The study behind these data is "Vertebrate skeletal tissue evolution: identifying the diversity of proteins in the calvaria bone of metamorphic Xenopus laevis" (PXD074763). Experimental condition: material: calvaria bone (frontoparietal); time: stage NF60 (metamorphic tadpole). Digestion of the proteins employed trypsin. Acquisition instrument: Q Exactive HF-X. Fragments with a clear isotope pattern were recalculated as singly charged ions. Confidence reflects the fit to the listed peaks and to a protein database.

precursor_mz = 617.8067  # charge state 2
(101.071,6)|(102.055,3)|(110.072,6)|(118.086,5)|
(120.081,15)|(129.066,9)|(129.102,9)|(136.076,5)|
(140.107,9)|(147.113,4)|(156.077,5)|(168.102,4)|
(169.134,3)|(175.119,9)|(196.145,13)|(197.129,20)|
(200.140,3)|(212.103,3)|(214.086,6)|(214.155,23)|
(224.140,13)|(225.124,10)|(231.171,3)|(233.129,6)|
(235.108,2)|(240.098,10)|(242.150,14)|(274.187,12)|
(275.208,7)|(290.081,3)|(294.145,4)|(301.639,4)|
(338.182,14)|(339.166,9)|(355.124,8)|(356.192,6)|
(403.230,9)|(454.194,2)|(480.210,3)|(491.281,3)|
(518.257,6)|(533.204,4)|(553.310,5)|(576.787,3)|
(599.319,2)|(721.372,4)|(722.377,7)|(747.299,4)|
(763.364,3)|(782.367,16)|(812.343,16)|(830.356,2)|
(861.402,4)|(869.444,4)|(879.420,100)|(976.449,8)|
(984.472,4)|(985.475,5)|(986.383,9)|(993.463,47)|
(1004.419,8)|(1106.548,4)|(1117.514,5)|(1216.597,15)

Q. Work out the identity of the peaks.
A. {"y1": 175.119, "y2": 274.187, "y3": 403.230, "y4": 518.257, "y6": 782.367, "y7": 879.420, "y8": 993.463, "y9": 1106.548, "b2": 242.150, "b3": 356.192, "y5-17^2+": 301.639, "y7-18": 861.402, "b2-18": 224.140, "b2-17": 225.124, "b3-18": 338.182, "b3-17": 339.166, "a1": 101.071, "a2": 214.155, "internal NP": 212.103, "immonium E": 102.055, "immonium Y": 136.076}

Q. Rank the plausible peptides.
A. QLNPYTDEVR
Estimated probability: 99%

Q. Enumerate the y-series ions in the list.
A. y1, y2, y3, y4, y6, y7, y8 and y9.

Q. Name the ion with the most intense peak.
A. The signal at m/z 879.420 corresponds to y7, namely the last 7 residues (PYTDEVR), charge 1+.